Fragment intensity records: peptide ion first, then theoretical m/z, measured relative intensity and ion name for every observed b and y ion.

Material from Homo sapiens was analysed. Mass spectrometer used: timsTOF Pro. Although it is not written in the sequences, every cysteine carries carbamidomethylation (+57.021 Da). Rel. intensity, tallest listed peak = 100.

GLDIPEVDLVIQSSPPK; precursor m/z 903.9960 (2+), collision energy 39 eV
286.140 100 b3
341.218 29 y3
399.224 40 b4
428.250 29 y4
496.277 16 b5
515.282 33 y5
625.319 18 b6
643.341 19 y6
724.388 38 b7
756.425 32 y7
839.415 18 b8
855.493 29 y8
952.499 2 b9
968.578 21 y9
1051.567 13 b10
1083.604 15 y10
1164.651 15 b11
1182.673 23 y11
1311.715 16 y12
1408.768 10 y13

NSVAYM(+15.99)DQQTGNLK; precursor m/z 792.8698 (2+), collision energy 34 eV
260.197 26 y2
301.151 50 b3
372.188 100 b4
374.240 40 y3
431.261 34 y4
532.309 50 y5
535.251 31 b5
660.367 23 y6
682.286 32 b6
788.426 15 y7
797.313 43 b7
903.453 44 y8
1050.488 46 y9
1053.431 17 b9
1154.478 41 b10
1213.552 46 y10
1284.589 22 y11
1325.543 5 b12

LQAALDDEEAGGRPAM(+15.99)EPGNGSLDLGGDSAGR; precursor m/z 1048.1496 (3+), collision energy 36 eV
242.150 3 b2
313.187 8 b3
384.224 4 b4
390.210 2 y4
497.308 1 b5
562.258 2 y6
612.335 3 b6
619.279 1 y7
663.818 4 b13 2+
686.826 4 y15 2+
727.362 2 b7
732.363 2 y8
751.348 3 y16 2+
821.380 2 b16 2+
847.390 4 y9
856.405 2 b8
885.902 2 b17 2+
908.910 4 y19 2+
960.474 2 y10
962.939 6 b19 2+
985.447 2 b9
1015.471 4 y21 2+
1019.960 2 b20 2+
1043.982 2 y22 2+
1047.506 2 y11
1048.471 100 b21 2+
1056.484 3 b10
1079.501 3 y23 2+
1091.987 2 b22 2+
1104.528 4 y12
1113.506 3 b11
1144.022 3 y24 2+
1148.529 2 b23 2+
1206.043 2 b24 2+
1208.543 1 y25 2+
1266.057 4 y26 2+
1291.095 3 b26 2+
1323.570 2 y27 2+
1326.628 1 b13
1380.112 2 y28 2+
1415.631 1 y29 2+
1451.149 3 y30 2+
1501.688 2 y16

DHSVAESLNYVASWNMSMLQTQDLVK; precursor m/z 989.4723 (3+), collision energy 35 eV
359.265 50 y3
474.292 75 y4
558.751 85 b10 2+
602.351 53 y5
608.286 75 b11 2+
643.804 100 b12 2+
703.398 61 y6
831.457 26 y7
840.908 50 y14 2+
902.902 93 b16 2+
944.541 45 y8
946.418 31 b17 2+
953.432 44 b9
1011.938 53 b18 2+
1075.582 49 y9
1116.496 89 b10
1132.509 35 b20 2+
1162.614 94 y10
1183.033 77 b21 2+
1410.652 77 b25 2+

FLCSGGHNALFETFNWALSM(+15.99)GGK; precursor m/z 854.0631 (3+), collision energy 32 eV
437.187 34 b8 2+
565.244 94 b5
602.782 100 b11 2+
614.295 67 y11 2+
717.827 33 b13 2+
791.361 66 b14 2+
848.383 76 b15 2+
865.424 43 y8
901.433 44 y16 2+
979.467 29 y9
1057.488 26 b10
1076.999 69 b19 2+
1434.647 21 b13

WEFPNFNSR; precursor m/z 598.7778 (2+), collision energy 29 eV
262.151 77 y2
316.129 84 b2
463.198 31 b3
523.262 43 y4
560.250 72 b4
637.305 5 y5
734.358 100 y6
881.426 41 y7
1010.469 38 y8

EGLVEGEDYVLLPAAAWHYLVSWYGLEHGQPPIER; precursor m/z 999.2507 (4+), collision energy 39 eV
399.224 47 b4
467.249 100 y8 2+
528.266 23 b5
585.288 28 b6
611.351 52 y5
975.983 35 b18 2+
1022.518 35 y17 2+
1062.533 47 y9

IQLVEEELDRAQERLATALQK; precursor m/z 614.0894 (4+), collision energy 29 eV
242.150 83 b2
275.171 90 y2
631.377 52 y6
712.388 62 b6
1033.547 100 b18 2+

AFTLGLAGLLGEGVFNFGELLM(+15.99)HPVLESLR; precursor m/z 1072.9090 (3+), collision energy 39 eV
288.203 78 y2
674.387 40 b7
731.409 35 b8
950.542 100 y8
957.577 35 b10
1130.575 57 y20 2+
1243.659 46 y22 2+

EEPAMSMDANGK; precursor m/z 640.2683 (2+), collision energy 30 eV
389.214 94 y4
504.241 74 y5
635.282 44 y6
722.314 100 y7
853.354 52 y8

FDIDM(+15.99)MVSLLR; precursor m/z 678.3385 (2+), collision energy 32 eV
263.103 55 b2
288.203 92 y2
376.187 100 b3
401.287 65 y3
488.319 56 y4
491.214 77 b4
587.388 78 y5
718.428 49 y6
865.463 55 y7
868.358 20 b7
980.490 60 y8

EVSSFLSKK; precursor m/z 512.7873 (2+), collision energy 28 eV
229.118 43 b2
316.150 82 b3
709.424 75 y6
796.456 100 y7
878.462 49 b8
895.525 44 y8

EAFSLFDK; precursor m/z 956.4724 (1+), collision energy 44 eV
409.208 100 y3
522.292 49 y4
548.271 79 b5
609.324 61 y5
695.340 18 b6
810.367 50 b7
827.430 70 y7

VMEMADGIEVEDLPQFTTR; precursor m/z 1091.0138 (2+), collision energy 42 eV
360.159 65 b3
491.199 100 b4
524.283 41 y4
677.263 31 b6
749.394 17 y6
976.411 49 b9
977.505 36 y8
1075.480 31 b10
1106.548 13 y9
1204.522 38 b11
1334.659 40 y11
1432.633 28 b13